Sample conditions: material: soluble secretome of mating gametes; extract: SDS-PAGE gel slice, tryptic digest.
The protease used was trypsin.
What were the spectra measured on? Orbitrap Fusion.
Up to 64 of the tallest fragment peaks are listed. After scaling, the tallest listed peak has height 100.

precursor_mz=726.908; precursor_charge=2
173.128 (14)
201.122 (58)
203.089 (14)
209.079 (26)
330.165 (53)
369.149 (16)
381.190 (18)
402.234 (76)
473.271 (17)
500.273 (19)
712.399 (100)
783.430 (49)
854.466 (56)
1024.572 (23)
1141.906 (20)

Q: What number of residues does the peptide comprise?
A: The peptide has 16 residues.

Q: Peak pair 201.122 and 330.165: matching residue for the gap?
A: The peaks are 129.043 apart, matching glutamate (E) with residue mass 129.043.

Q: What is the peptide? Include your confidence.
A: SLEVAVAAPAAAPASK (99%)

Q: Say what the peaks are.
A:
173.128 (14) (a2)
201.122 (58) (b2)
203.089 (14) (n/a)
209.079 (26) (n/a)
330.165 (53) (b3)
369.149 (16) (n/a)
381.190 (18) (n/a)
402.234 (76) (y4)
473.271 (17) (y5)
500.273 (19) (b5)
712.399 (100) (y8)
783.430 (49) (y9)
854.466 (56) (y10)
1024.572 (23) (y12)
1141.906 (20) (n/a)

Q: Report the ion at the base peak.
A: Identity of m/z 712.399: y8 - the last 8 residues (PAAAPASK), charge 1+.

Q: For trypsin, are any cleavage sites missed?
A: None present.

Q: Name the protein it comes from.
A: Exportin-T (CHLRE_12g496200v5, A0A2K3D3L2), residues 836 to 851.